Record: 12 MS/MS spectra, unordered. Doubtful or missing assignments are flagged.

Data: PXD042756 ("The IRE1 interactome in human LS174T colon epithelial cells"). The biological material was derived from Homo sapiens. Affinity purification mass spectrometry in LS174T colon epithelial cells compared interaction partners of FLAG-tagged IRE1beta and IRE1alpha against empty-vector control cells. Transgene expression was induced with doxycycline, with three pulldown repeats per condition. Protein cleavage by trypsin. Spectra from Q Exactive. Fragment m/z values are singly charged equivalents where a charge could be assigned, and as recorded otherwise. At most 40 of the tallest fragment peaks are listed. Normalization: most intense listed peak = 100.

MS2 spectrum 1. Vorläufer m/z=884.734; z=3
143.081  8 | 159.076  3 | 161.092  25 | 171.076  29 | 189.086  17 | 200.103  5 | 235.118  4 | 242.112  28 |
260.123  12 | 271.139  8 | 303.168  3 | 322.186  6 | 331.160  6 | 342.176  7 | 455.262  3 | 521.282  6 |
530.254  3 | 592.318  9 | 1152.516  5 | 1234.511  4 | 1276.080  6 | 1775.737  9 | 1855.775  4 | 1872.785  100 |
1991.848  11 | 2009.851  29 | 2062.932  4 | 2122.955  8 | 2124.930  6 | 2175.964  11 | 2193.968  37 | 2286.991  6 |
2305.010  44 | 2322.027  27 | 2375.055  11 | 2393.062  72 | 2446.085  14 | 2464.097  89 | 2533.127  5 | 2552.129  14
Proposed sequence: TSAAQAIHPGCGFLSE(-h2o)NM(ox)EFAELCK (10%); TSAAQAIHPGCGFLSENM(ox)E(-h2o)FAELCK (10%); TSAAQAIHPGCGFLSENM(ox)EFAE(-h2o)LCK (10%); other (70%)
Interpreted peaks, taking the likeliest candidate: 1775.737 -> y_16, 1872.785 -> y_17, 2009.851 -> y_18, 2193.968 -> y_20, 2322.027 -> y_21, 2393.062 -> y_22, 2464.097 -> y_23, 1276.080 -> y_24^2+, 189.086 -> b_2, 260.123 -> b_3, 331.160 -> b_4, 530.254 -> b_6, 1855.775 -> y_17-NH3, 1991.848 -> y_18-H2O, 2175.964 -> y_20-H2O, 2305.010 -> y_21-NH3, 1152.516 -> y_21-H2O^2+, 2375.055 -> y_22-H2O, 2446.085 -> y_23-H2O, 2533.127 -> y_24-H2O, 171.076 -> b_2-H2O, 242.112 -> b_3-H2O, 161.092 -> a_2, 143.081 -> int AA, 159.076 -> int SA, 200.103 -> int AQ, 235.118 -> int HP, 271.139 -> int AAQ, 322.186 -> int AIH, 342.176 -> int AAQA

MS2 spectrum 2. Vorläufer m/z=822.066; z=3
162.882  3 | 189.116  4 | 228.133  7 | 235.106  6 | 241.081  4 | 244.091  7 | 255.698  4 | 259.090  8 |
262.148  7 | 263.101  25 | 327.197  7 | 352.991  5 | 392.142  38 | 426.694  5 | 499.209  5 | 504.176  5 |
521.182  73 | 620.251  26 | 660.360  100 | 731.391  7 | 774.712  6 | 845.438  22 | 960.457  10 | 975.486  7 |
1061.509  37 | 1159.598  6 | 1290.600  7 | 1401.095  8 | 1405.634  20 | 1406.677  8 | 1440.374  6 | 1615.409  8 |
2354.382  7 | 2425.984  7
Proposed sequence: (fo)-SFEEVINLVDQTSENAPTTVSR (50%); S(fo)FEEVINLVDQTSENAPTTVSR (40%)
Taxon: Homo sapiens
Interpreted peaks, taking the likeliest candidate: 262.148 -> y_2, 660.360 -> y_6, 731.391 -> y_7, 845.438 -> y_8, 1061.509 -> y_10, 1290.600 -> y_12, 1405.634 -> y_13, 263.101 -> b_2, 392.142 -> b_3, 521.182 -> b_4, 620.251 -> b_5, 960.457 -> b_8, 235.106 -> a_2, 228.133 -> int IN, 241.081 -> int EE-H2O, 244.091 -> int DQ, 259.090 -> int EE, 327.197 -> int VIN

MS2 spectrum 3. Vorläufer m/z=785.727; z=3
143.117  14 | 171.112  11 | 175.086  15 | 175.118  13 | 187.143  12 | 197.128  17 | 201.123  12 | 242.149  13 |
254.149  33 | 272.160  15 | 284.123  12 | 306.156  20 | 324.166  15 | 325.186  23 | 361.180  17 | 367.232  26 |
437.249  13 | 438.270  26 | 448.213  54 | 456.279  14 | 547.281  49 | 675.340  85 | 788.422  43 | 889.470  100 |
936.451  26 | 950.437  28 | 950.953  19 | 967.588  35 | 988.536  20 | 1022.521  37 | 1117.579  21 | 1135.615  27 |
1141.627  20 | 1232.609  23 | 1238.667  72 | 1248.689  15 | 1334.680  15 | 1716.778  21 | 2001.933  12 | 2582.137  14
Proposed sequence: GLTLAPADGPT(fo)TDEVTLQVSGER (40%); GLTLAPADGPTT(fo)DEVTLQVSGER (40%); other (20%)
Taxon: Homo sapiens
Interpreted peaks, taking the likeliest candidate: 175.118 -> y_1, 361.180 -> y_3, 448.213 -> y_4, 547.281 -> y_5, 675.340 -> y_6, 788.422 -> y_7, 889.470 -> y_8, 988.536 -> y_9, 1117.579 -> y_10, 1232.609 -> y_11, 950.437 -> y_18^2+, 171.112 -> b_2, 272.160 -> b_3, 456.279 -> b_5, 254.149 -> b_3-H2O, 367.232 -> b_4-H2O, 438.270 -> b_5-H2O, 143.117 -> a_2, 201.123 -> int VT, 242.149 -> int LQ, 284.123 -> int PAD

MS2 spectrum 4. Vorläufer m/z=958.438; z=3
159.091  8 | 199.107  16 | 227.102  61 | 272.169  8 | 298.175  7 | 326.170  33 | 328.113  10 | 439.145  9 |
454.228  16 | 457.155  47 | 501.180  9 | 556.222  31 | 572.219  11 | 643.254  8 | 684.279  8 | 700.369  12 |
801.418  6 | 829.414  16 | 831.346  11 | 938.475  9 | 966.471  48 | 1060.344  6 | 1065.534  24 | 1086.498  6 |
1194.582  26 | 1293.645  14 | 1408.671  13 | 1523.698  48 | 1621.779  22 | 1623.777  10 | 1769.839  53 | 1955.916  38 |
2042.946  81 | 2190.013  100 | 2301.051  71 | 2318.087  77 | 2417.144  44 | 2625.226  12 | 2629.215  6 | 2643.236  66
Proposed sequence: DDPEVQFSWFVDDVEVHT(fo)AQTQPR (85%); DDPEVQFSWFVDDVEVHTAQT(fo)QPR (5%)
Intensity explained: 91%
Interpreted peaks, taking the likeliest candidate: 272.169 -> y_2, 700.369 -> y_6, 829.414 -> y_7, 966.471 -> y_8, 1065.534 -> y_9, 1194.582 -> y_10, 1293.645 -> y_11, 1408.671 -> y_12, 1523.698 -> y_13, 1769.839 -> y_15, 1955.916 -> y_16, 2042.946 -> y_17, 2190.013 -> y_18, 2318.087 -> y_19, 2417.144 -> y_20, 2643.236 -> y_22, 328.113 -> b_3, 457.155 -> b_4, 556.222 -> b_5, 684.279 -> b_6, 831.346 -> b_7, 1086.498 -> y_18-H2O^2+, 2301.051 -> y_19-NH3, 2625.226 -> y_22-H2O, 439.145 -> b_4-H2O, 199.107 -> int PE-CO, 227.102 -> int PE, 326.170 -> int PEV, 454.228 -> int PEVQ, 159.091 -> W immonium

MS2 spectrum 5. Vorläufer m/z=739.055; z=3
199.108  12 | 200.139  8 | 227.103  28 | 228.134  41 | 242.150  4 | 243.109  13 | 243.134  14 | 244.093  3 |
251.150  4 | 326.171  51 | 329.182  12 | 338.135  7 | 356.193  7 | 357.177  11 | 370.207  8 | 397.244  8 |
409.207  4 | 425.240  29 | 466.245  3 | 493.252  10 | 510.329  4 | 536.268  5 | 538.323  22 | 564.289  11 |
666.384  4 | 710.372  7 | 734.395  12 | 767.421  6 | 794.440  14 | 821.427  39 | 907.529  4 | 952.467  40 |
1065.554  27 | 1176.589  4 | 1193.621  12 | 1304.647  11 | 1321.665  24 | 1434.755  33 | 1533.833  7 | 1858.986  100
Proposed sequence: GGLEPEVVLQQLMSGLAHLHS (99%)
Intensity explained: 91%; Taxon: Homo sapiens
Interpreted peaks: 243.109 -> y_2, 356.193 -> y_3, 493.252 -> y_4, 564.289 -> y_5, 734.395 -> y_7, 821.427 -> y_8, 952.467 -> y_9, 1065.554 -> y_10, 1193.621 -> y_11, 1321.665 -> y_12, 1434.755 -> y_13, 1533.833 -> y_14, 767.421 -> y_14^2+, 1858.986 -> y_17, 228.134 -> b_3, 357.177 -> b_4, 1176.589 -> y_11-NH3, 1304.647 -> y_12-NH3, 200.139 -> a_3, 329.182 -> a_4, 199.108 -> int EP-CO, 227.103 -> int EP, 242.150 -> int LQ, 243.134 -> int LE, 251.150 -> int HL, 326.171 -> int PEV, 370.207 -> int LQQ, 425.240 -> int PEVV, 538.323 -> int PEVVL, 666.384 -> int PEVVLQ

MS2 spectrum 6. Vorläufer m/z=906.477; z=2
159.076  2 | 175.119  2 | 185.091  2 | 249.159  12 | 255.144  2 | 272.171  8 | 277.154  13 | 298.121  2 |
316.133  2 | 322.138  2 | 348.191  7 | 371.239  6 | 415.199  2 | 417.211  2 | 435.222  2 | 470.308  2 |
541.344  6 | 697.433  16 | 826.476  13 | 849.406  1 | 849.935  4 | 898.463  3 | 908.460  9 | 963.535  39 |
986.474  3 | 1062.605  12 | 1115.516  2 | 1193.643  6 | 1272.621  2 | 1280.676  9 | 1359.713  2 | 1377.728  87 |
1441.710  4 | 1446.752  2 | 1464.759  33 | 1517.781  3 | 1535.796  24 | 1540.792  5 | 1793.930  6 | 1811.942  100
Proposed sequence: LYASPSMVHEGVAVVPR (99%)
Intensity explained: 96%; Taxon: Homo sapiens
Interpreted peaks: 175.119 -> y_1, 272.171 -> y_2, 371.239 -> y_3, 470.308 -> y_4, 541.344 -> y_5, 697.433 -> y_7, 826.476 -> y_8, 963.535 -> y_9, 1062.605 -> y_10, 1193.643 -> y_11, 1280.676 -> y_12, 1377.728 -> y_13, 1464.759 -> y_14, 1535.796 -> y_15, 849.935 -> y_16^2+, 277.154 -> b_2, 348.191 -> b_3, 435.222 -> b_4, 986.474 -> b_9, 1115.516 -> b_10, 1441.710 -> b_14, 1540.792 -> b_15, 255.144 -> y_2-NH3, 1359.713 -> y_13-H2O, 1446.752 -> y_14-H2O, 1517.781 -> y_15-H2O, 417.211 -> b_4-H2O, 249.159 -> a_2, 1811.942 -> parent, 159.076 -> int AS, 185.091 -> int SP, 298.121 -> int PSM-H2O, 316.133 -> int PSM, 322.138 -> int YAS, 415.199 -> int PSMV

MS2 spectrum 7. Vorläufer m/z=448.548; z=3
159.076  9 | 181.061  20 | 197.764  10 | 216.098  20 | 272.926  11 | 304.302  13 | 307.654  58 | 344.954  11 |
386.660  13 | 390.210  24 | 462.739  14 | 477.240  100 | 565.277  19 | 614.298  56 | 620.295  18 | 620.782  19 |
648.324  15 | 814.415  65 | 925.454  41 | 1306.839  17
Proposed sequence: SQDAQSLHSGASR (90%)
Intensity explained: 73%; Taxon: Homo sapiens
Interpreted peaks: 390.210 -> y_4, 477.240 -> y_5, 614.298 -> y_6, 307.654 -> y_6^2+, 814.415 -> y_8, 216.098 -> b_2, 925.454 -> y_9-NH3, 462.739 -> y_9-H2O^2+, 620.295 -> y_12-NH3^2+, 159.076 -> int AS

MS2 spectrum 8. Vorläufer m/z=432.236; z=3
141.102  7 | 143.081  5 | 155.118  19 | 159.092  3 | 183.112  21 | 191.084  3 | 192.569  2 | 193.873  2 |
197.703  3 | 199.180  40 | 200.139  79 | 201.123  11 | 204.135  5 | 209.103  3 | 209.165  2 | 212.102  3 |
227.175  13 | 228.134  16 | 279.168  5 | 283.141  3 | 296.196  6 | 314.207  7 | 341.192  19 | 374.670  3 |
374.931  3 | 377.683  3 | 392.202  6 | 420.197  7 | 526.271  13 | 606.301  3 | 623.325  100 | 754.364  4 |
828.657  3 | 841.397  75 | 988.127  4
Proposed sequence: NILISMPNAHGK (99%)
Intensity explained: 86%; Taxon: Homo sapiens
Interpreted peaks: 204.135 -> y_2, 341.192 -> y_3, 526.271 -> y_5, 623.325 -> y_6, 754.364 -> y_7, 377.683 -> y_7^2+, 841.397 -> y_8, 228.134 -> b_2, 606.301 -> y_6-NH3, 200.139 -> a_2, 183.112 -> int IS-H2O, 199.180 -> int IL-CO, 201.123 -> int IS, 209.103 -> int AH, 212.102 -> int PN, 227.175 -> int IL, 283.141 -> int PNA, 296.196 -> int LIS-H2O, 314.207 -> int LIS, 420.197 -> int PNAH

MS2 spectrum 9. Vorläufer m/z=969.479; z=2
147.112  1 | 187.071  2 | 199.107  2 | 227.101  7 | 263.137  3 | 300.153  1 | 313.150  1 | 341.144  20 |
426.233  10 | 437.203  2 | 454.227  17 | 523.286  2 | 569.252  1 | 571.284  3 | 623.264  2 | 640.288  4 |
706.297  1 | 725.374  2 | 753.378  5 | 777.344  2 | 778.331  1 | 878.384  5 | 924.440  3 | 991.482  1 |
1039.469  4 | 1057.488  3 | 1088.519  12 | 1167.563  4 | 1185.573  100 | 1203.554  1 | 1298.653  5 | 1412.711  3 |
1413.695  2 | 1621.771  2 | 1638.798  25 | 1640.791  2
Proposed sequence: DAIPENLPPLTADFAED(-h2o)K (40%); DAIPENLPPLTAD(-h2o)FAEDK (30%); DAIPENLPPLTADFAE(-h2o)DK (15%)
Taxon: Bos taurus
Interpreted peaks, taking the likeliest candidate: 147.112 -> y_1, 706.297 -> y_6, 777.344 -> y_7, 878.384 -> y_8, 991.482 -> y_9, 1088.519 -> y_10, 1185.573 -> y_11, 1298.653 -> y_12, 1412.711 -> y_13, 1638.798 -> y_15, 187.071 -> b_2, 300.153 -> b_3, 640.288 -> b_6, 753.378 -> b_7, 227.101 -> y_2-NH3, 1167.563 -> y_11-H2O, 1621.771 -> y_15-NH3, 623.264 -> b_6-NH3, 725.374 -> a_7, 341.144 -> int PEN, 454.227 -> int IPEN

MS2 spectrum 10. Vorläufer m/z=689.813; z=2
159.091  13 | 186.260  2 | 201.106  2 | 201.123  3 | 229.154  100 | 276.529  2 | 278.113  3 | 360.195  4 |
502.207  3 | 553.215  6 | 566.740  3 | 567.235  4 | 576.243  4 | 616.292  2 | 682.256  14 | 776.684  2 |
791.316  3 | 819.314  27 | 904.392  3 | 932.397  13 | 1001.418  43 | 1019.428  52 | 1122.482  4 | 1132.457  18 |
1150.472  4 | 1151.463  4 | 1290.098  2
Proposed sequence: DNWHEHISMPL (99%)
Intensity explained: 89%; Taxon: Homo sapiens
Interpreted peaks: 229.154 -> y_2, 360.195 -> y_3, 553.215 -> b_4, 682.256 -> b_5, 819.314 -> b_6, 932.397 -> b_7, 1019.428 -> b_8, 1150.472 -> b_9, 1001.418 -> b_8-H2O, 1132.457 -> b_9-H2O, 791.316 -> a_6, 1122.482 -> a_9, 201.123 -> int IS, 159.091 -> W immonium

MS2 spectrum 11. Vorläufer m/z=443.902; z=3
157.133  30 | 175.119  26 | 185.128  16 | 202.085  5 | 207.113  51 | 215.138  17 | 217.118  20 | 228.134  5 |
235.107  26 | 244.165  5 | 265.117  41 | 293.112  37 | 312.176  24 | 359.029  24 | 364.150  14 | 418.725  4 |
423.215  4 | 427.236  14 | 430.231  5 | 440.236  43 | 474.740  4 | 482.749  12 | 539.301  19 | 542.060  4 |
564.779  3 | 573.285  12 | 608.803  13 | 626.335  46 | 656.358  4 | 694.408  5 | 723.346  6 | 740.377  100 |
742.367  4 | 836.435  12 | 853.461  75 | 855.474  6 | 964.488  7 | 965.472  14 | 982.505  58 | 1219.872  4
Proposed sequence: IAYELNSVQHR (99%)
Intensity explained: 86%; Taxon: Homo sapiens
Interpreted peaks: 175.119 -> y_1, 312.176 -> y_2, 440.236 -> y_3, 539.301 -> y_4, 626.335 -> y_5, 740.377 -> y_6, 853.461 -> y_7, 427.236 -> y_7^2+, 982.505 -> y_8, 573.285 -> y_9^2+, 608.803 -> y_10^2+, 185.128 -> b_2, 723.346 -> y_6-NH3, 836.435 -> y_7-NH3, 418.725 -> y_7-NH3^2+, 964.488 -> y_8-H2O, 965.472 -> y_8-NH3, 482.749 -> y_8-H2O^2+, 564.779 -> y_9-NH3^2+, 157.133 -> a_2, 207.113 -> int AY-CO, 228.134 -> int LN, 235.107 -> int AY, 265.117 -> int YE-CO, 293.112 -> int YE, 364.150 -> int AYE

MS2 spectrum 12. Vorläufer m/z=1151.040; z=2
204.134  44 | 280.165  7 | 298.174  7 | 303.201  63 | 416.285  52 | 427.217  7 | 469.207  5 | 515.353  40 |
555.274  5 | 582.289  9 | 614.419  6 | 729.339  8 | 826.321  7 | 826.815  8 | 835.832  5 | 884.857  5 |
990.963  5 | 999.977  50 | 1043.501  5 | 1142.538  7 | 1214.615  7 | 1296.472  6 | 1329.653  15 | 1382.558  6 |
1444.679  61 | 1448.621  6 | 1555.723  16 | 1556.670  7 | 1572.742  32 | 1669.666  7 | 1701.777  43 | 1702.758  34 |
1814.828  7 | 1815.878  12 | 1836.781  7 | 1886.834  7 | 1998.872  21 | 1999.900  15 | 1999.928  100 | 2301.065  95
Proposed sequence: AGSSPSLEQDDGD(-h2o)EETSVVIVGK (40%); AGSSPSLEQDDGDE(-h2o)ETSVVIVGK (15%); AGSSPSLEQDDGDEE(-h2o)TSVVIVGK (15%); AGSSPSLEQDD(-h2o)GDEETSVVIVGK (5%); other (25%)
Interpreted peaks, taking the likeliest candidate: 204.134 -> y_2, 303.201 -> y_3, 416.285 -> y_4, 515.353 -> y_5, 614.419 -> y_6, 1214.615 -> y_12, 1329.653 -> y_13, 1444.679 -> y_14, 1572.742 -> y_15, 1701.777 -> y_16, 999.977 -> y_19^2+, 1043.501 -> y_20^2+, 729.339 -> b_8, 1998.872 -> b_20, 1555.723 -> y_15-NH3, 990.963 -> y_19-H2O^2+, 469.207 -> b_6-H2O, 582.289 -> b_7-H2O, 2301.065 -> parent, 280.165 -> int PSL-H2O, 298.174 -> int PSL, 427.217 -> int PSLE, 555.274 -> int PSLEQ